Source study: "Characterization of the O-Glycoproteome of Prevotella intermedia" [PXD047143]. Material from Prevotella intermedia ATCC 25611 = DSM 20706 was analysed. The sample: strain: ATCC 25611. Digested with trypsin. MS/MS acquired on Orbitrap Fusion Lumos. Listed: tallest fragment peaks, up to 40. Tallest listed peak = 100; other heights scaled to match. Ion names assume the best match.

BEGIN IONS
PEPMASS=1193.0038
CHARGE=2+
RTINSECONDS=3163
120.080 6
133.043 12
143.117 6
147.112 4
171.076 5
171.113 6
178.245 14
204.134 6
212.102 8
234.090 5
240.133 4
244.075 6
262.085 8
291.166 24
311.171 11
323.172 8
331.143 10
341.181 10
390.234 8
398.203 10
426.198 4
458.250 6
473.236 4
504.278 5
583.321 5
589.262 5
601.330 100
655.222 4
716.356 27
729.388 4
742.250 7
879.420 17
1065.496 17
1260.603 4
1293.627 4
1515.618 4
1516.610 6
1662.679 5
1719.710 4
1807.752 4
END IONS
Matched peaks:
mz,ion
120.080,immonium F
133.043,immonium C(cam)
143.117,a2
147.112,y1
171.113,b2
204.134,y2
212.102,internal PN
234.090,internal C(cam)T-CO
244.075,internal C(cam)T-H2O
262.085,internal C(cam)T
291.166,y3
311.171,internal PNV
331.143,b3
390.234,y4
398.203,internal PNVS
426.198,internal DPNV
504.278,y5
583.321,y6-H2O
601.330,y6
716.356,y7
879.420,y8
1065.496,y9
1515.618,y12
1516.610,y12 isotope
1662.679,y13
1719.710,y14
First choice: GLC(cam)TFSGFC(cys)DLWYDPNVSGK
Estimated confidence: probable, 90%
Mods: carbamidomethylation on C3 and cysteinylation on C9; Calculated monoisotopic mass: 2383.9912 Da; Error: +0.8 ppm; Intensity explained: 80%; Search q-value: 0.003; Stretches of unproven order: G1-L2, T4-S6, C9-L11